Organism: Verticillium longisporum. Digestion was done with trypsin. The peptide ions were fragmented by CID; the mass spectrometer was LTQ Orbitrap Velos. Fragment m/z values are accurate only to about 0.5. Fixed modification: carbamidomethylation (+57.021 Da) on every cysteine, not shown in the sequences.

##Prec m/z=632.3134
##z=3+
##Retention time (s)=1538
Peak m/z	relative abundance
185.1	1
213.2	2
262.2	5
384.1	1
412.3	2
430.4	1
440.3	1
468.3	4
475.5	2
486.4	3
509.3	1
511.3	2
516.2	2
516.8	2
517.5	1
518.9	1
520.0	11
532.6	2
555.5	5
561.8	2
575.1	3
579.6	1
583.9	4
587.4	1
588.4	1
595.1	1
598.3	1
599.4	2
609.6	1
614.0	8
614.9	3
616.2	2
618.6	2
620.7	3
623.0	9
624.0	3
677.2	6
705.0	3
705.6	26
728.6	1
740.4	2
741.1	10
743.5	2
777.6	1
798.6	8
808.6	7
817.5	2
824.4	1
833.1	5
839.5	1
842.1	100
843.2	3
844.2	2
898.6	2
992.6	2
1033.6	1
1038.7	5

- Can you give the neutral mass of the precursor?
  M = (m/z − 1.00728) × 3 = 1893.918 Da.

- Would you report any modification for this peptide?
  None to report.

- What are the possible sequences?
  1. VLSDAGVSQPVVDNHDSR (very high, 99%)

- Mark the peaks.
  y16 2+ at 842.1, y13 2+ at 705.6, y9 2+ at 520.0, y14 2+ at 741.1, y15 2+ at 798.6, b16-H2O 2+ at 808.6, y12 2+ at 677.2, y16-H2O 2+ at 833.1, y9 at 1038.7, y2 at 262.2, y10 2+ at 583.9, b5-H2O at 468.3, b5 at 486.4, y16 3+ at 561.8, b2 at 213.2, b16 2+ at 817.5